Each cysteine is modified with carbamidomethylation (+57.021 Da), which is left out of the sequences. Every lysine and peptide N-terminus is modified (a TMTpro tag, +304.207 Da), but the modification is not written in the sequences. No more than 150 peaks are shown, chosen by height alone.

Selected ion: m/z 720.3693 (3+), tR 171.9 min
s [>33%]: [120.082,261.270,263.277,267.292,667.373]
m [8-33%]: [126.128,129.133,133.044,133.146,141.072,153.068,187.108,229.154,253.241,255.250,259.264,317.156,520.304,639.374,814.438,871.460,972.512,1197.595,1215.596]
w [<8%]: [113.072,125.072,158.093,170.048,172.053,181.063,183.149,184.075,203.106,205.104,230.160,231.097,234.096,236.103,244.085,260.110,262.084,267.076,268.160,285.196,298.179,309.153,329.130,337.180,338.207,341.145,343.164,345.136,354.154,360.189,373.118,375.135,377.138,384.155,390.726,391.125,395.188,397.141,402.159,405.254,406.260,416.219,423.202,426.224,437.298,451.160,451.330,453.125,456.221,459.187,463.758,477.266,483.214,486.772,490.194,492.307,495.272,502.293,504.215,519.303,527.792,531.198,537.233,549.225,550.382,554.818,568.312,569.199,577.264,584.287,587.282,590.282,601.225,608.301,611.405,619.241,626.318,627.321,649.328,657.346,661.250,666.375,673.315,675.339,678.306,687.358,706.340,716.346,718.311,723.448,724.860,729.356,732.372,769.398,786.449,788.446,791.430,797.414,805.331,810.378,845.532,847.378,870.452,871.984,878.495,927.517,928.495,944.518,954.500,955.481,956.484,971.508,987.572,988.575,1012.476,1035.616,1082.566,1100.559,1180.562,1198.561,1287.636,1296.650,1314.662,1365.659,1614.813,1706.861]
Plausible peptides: {"TNFFGTQDVCTELLPL": "confident, 99%"}
Modified residues: only the fixed ones
Molecular formula: C91[13C]7H152N20[15N]2O30S
Monoisotopic mass: 2158.0941 Da
Precursor error: -3.7 ppm
Explained intensity: 49%
Backbone bonds with an ion: 10 of 15
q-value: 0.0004
Peak identities: y2 229.154, y8 944.518, b1 406.260, b2 520.304, b3 667.373, b4 814.438, b5 871.460, b6 972.512, b7 1100.559, b8 1215.596, b9 1314.662, b2-H2O 502.293, b4-NH3 797.414, b6-H2O 954.500, b6-NH3 955.481, b7-H2O 1082.566, b8-H2O 1197.595, b8-NH3 1198.561, b9-H2O 1296.650, a2 492.307, a3 639.374, a4 786.449, internal-TE 231.097, internal-CT 262.084, internal-CTE-H2O 373.118, internal-DVC 375.135, internal-CTE 391.125, internal-GTQD 402.159, internal-VCTE 490.194, internal-CTEL 504.215, imm. F 120.082, imm. C(cam) 133.044, reporter 126.128, reporter 129.133, reporter 133.146, y2 M+1 230.160, b6-NH3 M+1 956.484

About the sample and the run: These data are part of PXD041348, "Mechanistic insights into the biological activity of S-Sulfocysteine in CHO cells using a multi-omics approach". The biological source of the sample is Cricetulus griseus. Sample details: run type: fraction series; strain: CHO-K1 GS; material: cells; extract: tryptic peptides, high pH reversed-phase fraction; fraction: fraction 3. The sample was digested using trypsin. The spectra were recorded on timsTOF Pro.